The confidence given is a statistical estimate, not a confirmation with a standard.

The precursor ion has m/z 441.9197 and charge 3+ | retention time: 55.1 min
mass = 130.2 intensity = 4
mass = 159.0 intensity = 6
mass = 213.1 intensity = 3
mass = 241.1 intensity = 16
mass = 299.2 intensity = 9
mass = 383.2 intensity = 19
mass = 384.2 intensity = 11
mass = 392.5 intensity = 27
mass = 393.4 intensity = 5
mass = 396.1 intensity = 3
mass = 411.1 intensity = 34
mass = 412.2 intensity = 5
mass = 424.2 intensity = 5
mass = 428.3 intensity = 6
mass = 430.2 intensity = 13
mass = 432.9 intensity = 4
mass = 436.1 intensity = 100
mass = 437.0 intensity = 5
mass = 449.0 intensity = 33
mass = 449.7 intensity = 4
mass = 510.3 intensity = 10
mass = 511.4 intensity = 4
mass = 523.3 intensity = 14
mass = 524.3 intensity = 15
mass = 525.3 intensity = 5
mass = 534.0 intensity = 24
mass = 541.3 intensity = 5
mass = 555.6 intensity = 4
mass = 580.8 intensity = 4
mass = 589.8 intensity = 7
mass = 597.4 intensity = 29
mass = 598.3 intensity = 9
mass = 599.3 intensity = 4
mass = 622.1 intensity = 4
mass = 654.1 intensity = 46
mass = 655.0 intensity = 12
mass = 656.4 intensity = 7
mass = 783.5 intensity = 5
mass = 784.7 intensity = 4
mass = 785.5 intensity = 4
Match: QEGLLWSLHLK
Confidence: very strong, 99%
Modifications: none | Formula: C62H98N16O16 | Mass error: +2.0 ppm | Cleavages seen: 5 of 10 | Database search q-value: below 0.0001 | From protein: Isocitrate dehydrogenase [NADP] (H641_08677, U1EUH2) | Taxon: Cutibacterium granulosum | Measured neutral mass: 1322.737 Da | Residues the ladder does not order: Q1-E2, G3-L4, L8-K11
Fragment matches: 159.0 (imm W) | 241.1 (b2-NH3) | 299.2 (y5++) | 383.2 (y6-H2O++) | 392.5 (y6++) | 411.1 (b4-NH3) | 412.2 (b4-NH3 13C) | 428.3 (b4) | 436.1 (p-H2O+++) | 449.0 (y7++) | 510.3 (y4) | 511.4 (y4 13C) | 523.3 (b5-H2O) | 534.0 (y9++) | 541.3 (b5) | 597.4 (y5) | 783.5 (y6)

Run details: The sample comes from Cutibacterium granulosum DSM 20700. The digestion used trypsin. Data were collected with CID fragmentation on Orbitrap Fusion Lumos. MS2 resolution: low (0.5 m/z tolerance).